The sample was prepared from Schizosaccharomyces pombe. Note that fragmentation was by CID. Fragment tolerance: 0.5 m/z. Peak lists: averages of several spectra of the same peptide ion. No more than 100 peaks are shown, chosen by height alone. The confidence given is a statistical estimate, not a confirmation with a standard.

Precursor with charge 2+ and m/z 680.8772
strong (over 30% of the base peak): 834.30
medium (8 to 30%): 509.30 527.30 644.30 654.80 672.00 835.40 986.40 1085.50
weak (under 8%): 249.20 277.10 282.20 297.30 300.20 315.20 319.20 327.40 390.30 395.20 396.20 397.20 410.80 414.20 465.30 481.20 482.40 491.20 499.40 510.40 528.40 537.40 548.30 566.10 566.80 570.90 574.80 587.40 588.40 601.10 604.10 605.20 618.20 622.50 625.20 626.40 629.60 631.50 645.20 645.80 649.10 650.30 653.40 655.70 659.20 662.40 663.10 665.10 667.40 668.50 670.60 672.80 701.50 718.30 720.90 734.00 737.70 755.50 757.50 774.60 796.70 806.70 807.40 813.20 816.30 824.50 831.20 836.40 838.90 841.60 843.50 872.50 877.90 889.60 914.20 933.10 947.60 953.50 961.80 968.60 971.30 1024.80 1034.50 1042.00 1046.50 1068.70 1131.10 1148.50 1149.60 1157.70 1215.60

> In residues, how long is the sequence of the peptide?
Its length is 13 residues.

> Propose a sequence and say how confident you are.
VLNSLPSLFADGK
Chance of being right: 99%

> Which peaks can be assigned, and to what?
834.30 y(8)
527.30 b(5)
672.00 precursor-H2O²⁺
835.40 y(8) isotope
509.30 b(5)-H2O
1148.50 y(11)
947.60 y(9)
414.20 b(4)
537.40 y(5)
1034.50 y(10)
499.40 a(5)
574.80 y(11)²⁺
631.50 y(12)²⁺
816.30 y(8)-H2O
650.30 y(6)
390.30 y(4)
953.50 b(9)-H2O
528.40 b(5) isotope
1149.60 y(11) isotope

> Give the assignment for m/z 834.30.
At m/z 834.30 the ion is y(8), which denotes the last 8 residues (PSLFADGK), charge 1+.

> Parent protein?
E3 ubiquitin-protein ligase listerin (rkr1, O74349), residues 632 to 644.

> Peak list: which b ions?
b4 and b5.